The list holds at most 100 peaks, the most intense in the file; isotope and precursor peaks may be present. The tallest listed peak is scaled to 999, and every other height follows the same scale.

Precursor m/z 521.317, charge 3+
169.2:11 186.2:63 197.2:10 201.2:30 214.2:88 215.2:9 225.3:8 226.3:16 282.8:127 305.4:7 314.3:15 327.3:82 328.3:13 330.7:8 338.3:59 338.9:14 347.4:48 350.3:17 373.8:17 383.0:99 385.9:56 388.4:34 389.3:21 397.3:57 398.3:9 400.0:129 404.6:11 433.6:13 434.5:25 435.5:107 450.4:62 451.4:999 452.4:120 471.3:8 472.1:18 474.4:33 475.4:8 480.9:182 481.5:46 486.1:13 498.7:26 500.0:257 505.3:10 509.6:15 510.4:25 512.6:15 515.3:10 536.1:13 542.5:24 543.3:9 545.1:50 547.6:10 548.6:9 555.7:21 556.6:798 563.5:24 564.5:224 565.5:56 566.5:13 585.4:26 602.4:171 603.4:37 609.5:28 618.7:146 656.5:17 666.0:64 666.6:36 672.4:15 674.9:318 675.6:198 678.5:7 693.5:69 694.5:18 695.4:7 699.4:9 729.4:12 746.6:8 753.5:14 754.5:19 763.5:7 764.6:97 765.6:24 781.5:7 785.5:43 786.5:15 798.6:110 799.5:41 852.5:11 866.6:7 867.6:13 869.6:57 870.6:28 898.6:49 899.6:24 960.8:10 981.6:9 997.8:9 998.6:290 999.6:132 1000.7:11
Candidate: NVIFQPVAELK(+304.21)
Assignment confidence: 99%
Next best: n/a
Elemental formula: C67[13C]7H121N15[15N]2O19; Monoisotopic mass: 1560.9200 Da; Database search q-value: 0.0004; Protein: ATP-dependent 6-phosphofructokinase, platelet type (PFKP, Q01813); Residues: 726-736; Protein's organism: Homo sapiens; Measured neutral mass: 1560.929 Da
Ion assignments: 451.4 y1, 556.6 b10 2+, 674.9 y9 2+, 998.6 b9, 500.0 b9 2+, 564.5 y2, 480.9 y6 2+, 602.4 b5, 618.7 y8 2+, 999.6 b9 iso1, 400.0 b7 2+, 282.8 y2 2+, 452.4 y1 iso1, 798.6 b7, 435.5 b8 2+, 383.0 y4 2+, 764.6 y4, 214.2 b2, 327.3 b3, 693.5 y3, 186.2 a2, 869.6 b8, 565.5 y2 iso1, 545.1 y7 2+, 347.4 y3 2+, 799.5 b7 iso1, 603.4 b5 iso1, 474.4 b4, 609.5 y8-H2O 2+, 870.6 b8 iso1, 585.4 b5-NH3, 765.6 y4 iso1, 694.5 y3 iso1, 475.4 b4 iso1

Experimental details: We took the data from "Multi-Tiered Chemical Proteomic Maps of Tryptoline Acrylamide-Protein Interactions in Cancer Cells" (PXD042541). The sample was taken from Homo sapiens. Sample conditions: strain: Ramos; material: cells. Digestion was done with trypsin. Fragmentation type: CID. Fragments were measured at unit resolution, so match them within 0.5 m/z.